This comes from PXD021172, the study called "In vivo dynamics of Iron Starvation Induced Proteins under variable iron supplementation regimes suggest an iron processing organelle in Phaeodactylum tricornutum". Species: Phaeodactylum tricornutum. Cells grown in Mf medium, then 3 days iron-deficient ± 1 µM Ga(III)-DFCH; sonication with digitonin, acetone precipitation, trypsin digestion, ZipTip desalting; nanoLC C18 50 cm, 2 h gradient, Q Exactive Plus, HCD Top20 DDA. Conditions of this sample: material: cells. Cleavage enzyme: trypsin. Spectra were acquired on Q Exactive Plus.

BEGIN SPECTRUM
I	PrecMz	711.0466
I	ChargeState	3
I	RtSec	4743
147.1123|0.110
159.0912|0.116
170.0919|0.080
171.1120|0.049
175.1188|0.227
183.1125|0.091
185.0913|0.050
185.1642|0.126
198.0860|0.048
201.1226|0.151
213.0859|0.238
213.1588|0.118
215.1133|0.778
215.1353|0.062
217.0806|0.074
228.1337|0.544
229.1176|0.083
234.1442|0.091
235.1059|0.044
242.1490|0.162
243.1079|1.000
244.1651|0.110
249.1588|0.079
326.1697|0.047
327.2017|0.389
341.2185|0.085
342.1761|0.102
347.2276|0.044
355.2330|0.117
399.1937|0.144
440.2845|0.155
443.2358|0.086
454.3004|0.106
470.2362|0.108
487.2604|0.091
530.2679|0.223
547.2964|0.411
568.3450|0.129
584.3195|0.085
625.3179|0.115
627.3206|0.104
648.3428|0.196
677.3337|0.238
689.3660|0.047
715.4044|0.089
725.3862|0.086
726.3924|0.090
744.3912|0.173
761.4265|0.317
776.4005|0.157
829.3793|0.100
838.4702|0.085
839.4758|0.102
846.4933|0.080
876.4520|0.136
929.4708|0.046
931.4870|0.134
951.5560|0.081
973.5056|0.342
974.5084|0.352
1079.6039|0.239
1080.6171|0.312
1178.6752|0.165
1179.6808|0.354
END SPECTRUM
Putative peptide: [Carbamidomethyl]-LGVIQFTDLNPDLTPFQR [90%]
Modified residues: carbamidomethylation on the N-terminus | Mass error: +3.3 ppm | Explained intensity: 36% | Bond coverage: 13 of 17 | Species: Phaeodactylum tricornutum | Residues the ladder does not order: T7-D8, L9-N10, P15-Q17
Interpreted peaks: 171.1120 (b1), 175.1188 (y1), 228.1337 (b2), 326.1697 (internal PDL), 327.2017 (b3), 341.2185 (internal VIQ), 440.2845 (b4), 487.2604 (y8^2), 530.2679 (y4-17), 547.2964 (y4), 568.3450 (b5), 648.3428 (y5), 715.4044 (b6), 761.4265 (y6), 876.4520 (y7), 931.4870 (b8), 973.5056 (y8), 974.5084 (y8 isotope)